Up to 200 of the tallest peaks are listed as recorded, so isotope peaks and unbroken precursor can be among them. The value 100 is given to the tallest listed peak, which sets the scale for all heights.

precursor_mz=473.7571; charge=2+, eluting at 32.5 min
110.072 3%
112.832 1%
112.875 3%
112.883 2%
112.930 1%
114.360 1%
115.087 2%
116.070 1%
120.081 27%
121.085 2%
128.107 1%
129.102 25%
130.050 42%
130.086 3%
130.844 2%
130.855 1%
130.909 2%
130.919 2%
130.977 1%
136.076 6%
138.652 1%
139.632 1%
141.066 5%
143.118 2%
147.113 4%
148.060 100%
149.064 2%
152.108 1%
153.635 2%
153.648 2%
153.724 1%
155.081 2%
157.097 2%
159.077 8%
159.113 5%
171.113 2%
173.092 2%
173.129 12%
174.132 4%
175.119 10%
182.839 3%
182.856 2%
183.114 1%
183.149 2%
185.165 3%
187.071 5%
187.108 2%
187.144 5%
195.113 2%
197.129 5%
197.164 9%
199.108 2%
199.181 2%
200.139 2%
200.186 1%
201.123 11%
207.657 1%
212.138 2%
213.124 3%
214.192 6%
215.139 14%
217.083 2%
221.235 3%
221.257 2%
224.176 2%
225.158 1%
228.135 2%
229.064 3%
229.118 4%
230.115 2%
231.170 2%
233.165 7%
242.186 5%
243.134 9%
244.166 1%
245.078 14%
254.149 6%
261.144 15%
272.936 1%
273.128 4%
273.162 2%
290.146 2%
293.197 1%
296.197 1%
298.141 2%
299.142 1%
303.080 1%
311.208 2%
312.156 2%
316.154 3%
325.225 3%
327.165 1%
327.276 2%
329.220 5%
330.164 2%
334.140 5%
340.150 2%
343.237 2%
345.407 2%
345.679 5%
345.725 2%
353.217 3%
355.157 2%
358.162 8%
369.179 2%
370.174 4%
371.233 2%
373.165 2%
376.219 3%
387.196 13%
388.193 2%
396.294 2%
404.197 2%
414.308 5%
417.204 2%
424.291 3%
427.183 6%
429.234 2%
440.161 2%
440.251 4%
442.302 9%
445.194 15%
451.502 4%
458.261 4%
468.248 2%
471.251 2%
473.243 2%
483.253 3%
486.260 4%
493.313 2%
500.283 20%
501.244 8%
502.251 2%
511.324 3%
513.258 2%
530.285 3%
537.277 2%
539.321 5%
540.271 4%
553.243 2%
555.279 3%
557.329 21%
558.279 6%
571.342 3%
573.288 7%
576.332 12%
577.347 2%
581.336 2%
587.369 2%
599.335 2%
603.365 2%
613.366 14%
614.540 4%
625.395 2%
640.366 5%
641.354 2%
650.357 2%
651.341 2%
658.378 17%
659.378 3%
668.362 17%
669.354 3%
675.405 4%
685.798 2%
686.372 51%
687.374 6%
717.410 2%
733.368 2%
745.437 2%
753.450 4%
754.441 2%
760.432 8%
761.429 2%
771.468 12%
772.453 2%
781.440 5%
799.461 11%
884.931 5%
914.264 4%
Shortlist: {"KLSIDELE": "99%"}
Modified residues: none | Elemental formula: C41H71N9O16 | Theoretical neutral mass: 945.5019 Da | Observed mass: 945.500 Da | Termini: one end was not made by the enzyme | Stretches of unproven order: K1-L2
Interpreted peaks:
y1-H2O: 130.050
y1: 148.060
y1 M+1: 149.064
a2: 214.192
b2-H2O: 224.176
b2-NH3: 225.158
b2: 242.186
y2-H2O: 243.134
y2: 261.144
b3-H2O: 311.208
b3: 329.220
int(IDE-H2O): 340.150
int(IDE): 358.162
a4: 414.308
b4-H2O: 424.291
int(LSID): 429.234
b4: 442.302
int(SIDE): 445.194
b5-H2O: 539.321
b5: 557.329
a6: 658.378
a6 M+1: 659.378
b6-H2O: 668.362
b6: 686.372
b6 M+1: 687.374
b7-H2O: 781.440
b7: 799.461

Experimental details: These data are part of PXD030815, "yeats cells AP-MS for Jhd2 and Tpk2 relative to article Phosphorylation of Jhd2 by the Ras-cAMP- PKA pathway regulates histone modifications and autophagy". The sample was obtained from Saccharomyces cerevisiae. Recorded for this sample: material: affinity-purified protein complexes from cell lysate; medium: YPD rich medium; time: grown to OD600 1.0; extract: anti-FLAG or IgG bead affinity purification, on-bead trypsin digest. The protease used was trypsin. Spectra were acquired by HCD fragmentation; the instrument was Q Exactive HF.